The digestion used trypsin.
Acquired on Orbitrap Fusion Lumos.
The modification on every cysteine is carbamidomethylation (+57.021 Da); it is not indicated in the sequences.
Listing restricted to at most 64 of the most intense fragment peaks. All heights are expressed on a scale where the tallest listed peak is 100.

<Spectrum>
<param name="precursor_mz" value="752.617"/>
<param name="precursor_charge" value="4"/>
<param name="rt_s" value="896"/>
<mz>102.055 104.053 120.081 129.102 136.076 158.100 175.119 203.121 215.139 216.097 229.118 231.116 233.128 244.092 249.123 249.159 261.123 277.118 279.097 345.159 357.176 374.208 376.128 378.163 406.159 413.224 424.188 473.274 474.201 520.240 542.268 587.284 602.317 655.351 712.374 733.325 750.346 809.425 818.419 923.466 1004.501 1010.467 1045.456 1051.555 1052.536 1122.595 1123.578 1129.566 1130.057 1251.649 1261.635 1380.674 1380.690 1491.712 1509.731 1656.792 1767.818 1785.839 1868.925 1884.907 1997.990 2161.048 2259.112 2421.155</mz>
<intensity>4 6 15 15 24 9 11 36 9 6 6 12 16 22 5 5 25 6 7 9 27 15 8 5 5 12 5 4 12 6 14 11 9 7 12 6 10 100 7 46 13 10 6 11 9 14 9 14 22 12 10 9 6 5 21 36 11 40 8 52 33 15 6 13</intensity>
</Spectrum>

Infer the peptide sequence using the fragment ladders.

The uncharged mass of the precursor at m/z 752.617 (4+) is 3006.439 Da.

Take water plus a proton (19.018) as the start and read the y series from the C-terminus:
y1 175.119: +156.101 = R
y3 413.224: +238.105 = a gap that may be H + T (this step gives no order)
y4 542.268: +129.044 = E
y5 655.351: +113.083 = L/I
y6 712.374: +57.023 = G
y7 809.425: +97.051 = P
y8 923.466: +114.041 = N
y9 1051.555: +128.089 = K
y10 1122.595: +71.040 = A
y11 1251.649: +129.054 = E
y12 1380.690: +129.041 = E
y13 1509.731: +129.041 = E
y14 1656.792: +147.061 = F
y15 1785.839: +129.047 = E
y16 1884.907: +99.068 = V
y17 1997.990: +113.083 = L/I
y18 2161.048: +163.058 = Y
y20 2421.155: +260.107 = a gap that may be L/I + M(+15.99), or P + Y (this step gives no order)
MH+ - last y ion: 586.29 = an unread stretch

From a start of one proton (1.007), the b ions read from the N-terminal end:
b2 231.116: +230.109 = a gap that may be E + T, or M + V (this step gives no order)
b3 345.159: +114.043 = N
b4 474.201: +129.042 = E
b5 587.284: +113.083 = L/I
b6 750.346: +163.062 = Y
b8 1010.467: +260.121 = a gap that may be L/I + M(+15.99), or P + Y (this step gives no order)

b 750.346 plus y 2161.048 differs from the neutral mass plus two protons by 97.06 = P

Result: (230.109 Da)NELYPYLVEFEEEAKNPGLE(238.105 Da)R, incomplete where a mass is shown. L stands for leucine or isoleucine, which have the same mass.

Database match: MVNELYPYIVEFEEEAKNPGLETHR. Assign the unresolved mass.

Gap 230.109 -> MV (230.109)
Gap 238.105 -> TH (238.107)
The whole peptide comes to 3006.443 Da, against 3006.439 measured.

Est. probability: 99%
Fragment assignments: 809.425 y7+; 1884.907 y16+; 923.466 y8+; 1785.839 y15+; 203.121 a2+; 1656.792 y14+; 1997.990 y17+; 357.176 int NEL; 261.123 int YP; 136.076 imm. Y; 244.092 int NE; 1509.731 y13+; 233.128 int YP-CO; 374.208 int LYP; 2161.048 y18+; 120.081 imm. F; 1122.595 y10+; 542.268 y4+; 1129.566 y19++; 2421.155 y20+; 231.116 b2+; 712.374 y6+; 1251.649 y11+; 474.201 b4+; 413.224 y3+; 1051.555 y9+; 587.284 b5+; 175.119 y1+; 1767.818 y15-H2O+; 750.346 b6+; 1010.467 b8+; 602.317 int PYIVE; 1380.674 y23-NH3++; 345.159 b3+; 655.351 y5+; 1380.690 y12+; 277.118 int EF; 520.240 int NELY; 104.053 imm. M; 216.097 int NE-CO; 229.118 int VE; 733.325 b6-NH3+; 406.159 int EFE; 249.123 int EF-CO; 424.188 int YPY; 1491.712 y13-H2O+; 102.055 imm. E; 473.274 int PYIV